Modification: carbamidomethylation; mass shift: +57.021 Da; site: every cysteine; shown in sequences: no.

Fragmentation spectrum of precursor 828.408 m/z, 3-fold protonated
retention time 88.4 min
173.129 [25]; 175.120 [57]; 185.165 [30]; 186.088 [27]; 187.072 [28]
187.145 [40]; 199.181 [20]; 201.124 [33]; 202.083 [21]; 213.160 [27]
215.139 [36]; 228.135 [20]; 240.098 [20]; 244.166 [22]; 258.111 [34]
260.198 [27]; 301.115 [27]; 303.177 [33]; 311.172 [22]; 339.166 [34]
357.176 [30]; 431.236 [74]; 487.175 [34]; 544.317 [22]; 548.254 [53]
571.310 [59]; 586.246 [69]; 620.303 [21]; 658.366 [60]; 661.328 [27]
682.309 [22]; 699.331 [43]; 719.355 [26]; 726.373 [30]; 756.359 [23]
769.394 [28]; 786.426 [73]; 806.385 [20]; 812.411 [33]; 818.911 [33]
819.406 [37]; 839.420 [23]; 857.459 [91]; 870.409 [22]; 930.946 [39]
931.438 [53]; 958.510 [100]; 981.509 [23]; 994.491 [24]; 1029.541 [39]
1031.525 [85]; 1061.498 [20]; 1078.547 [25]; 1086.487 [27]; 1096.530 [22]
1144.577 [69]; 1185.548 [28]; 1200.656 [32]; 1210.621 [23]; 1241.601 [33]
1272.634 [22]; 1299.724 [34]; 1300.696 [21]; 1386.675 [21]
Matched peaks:
ion	m/z
y1	175.120
y2	303.177
y3	431.236
y4	544.317
y5	658.366
y6	786.426
y7	857.459
y8	958.510
y9	1029.541
y10	1144.577
y11	1272.634
y12	1386.675
b2	187.072
b5	487.175
b6	586.246
b7	699.331
b8	812.411
y6-NH3	769.394
b7-NH3	682.309
int(VI-CO)	185.165
int(GQ)	186.088
int(VI)	213.160
int(QV)	228.135
int(DGQ)	301.115
ID: DADGQVIIGEVNQDATAQNIQQR, probability 99%
Formula: C101H167N33O40 | Theoretical neutral mass: 2482.2048 Da | Explained intensity: 46% | Precursor neutral mass: 2482.202 Da

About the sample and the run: Proteins were proteolysed with trypsin.